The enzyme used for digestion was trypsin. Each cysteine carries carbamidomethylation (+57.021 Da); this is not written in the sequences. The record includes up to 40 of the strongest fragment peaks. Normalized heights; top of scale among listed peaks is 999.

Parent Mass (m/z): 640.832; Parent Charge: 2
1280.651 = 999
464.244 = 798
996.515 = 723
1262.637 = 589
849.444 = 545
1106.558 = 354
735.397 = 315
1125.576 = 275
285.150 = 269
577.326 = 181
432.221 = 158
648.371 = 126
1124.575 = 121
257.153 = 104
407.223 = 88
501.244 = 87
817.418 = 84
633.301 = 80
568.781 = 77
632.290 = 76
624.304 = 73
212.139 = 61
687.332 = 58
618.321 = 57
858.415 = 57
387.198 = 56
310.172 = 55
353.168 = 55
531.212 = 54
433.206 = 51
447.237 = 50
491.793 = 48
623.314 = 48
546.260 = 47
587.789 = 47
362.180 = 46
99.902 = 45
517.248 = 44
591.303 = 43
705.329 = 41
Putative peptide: [+43.0058]-IQFNSAIGPYK, 0.90
PTMs: carbamylation on the N-terminus | Formula: C59H89N15O17 | Monoisotopic mass: 1279.6561 Da | Cleavages seen: 9 of 10 | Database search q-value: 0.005 | Residues whose order the peaks leave open: Y10-K11
Ions assigned: 310.172 is y2 +YK | 407.223 is y3 +P | 464.244 is y4 +G | 577.326 is y5 +I | 648.371 is y6 +A | 735.397 is y7 +S | 849.444 is y8 +N | 996.515 is y9 +F | 1124.575 is y10 +Q | 285.150 is b2 +[+43.0058]-IQ | 432.221 is b3 +F | 546.260 is b4 +N | 633.301 is b5 +S | 817.418 is b7 +AI | 1106.558 is y10-H2O | 1280.651 is precursor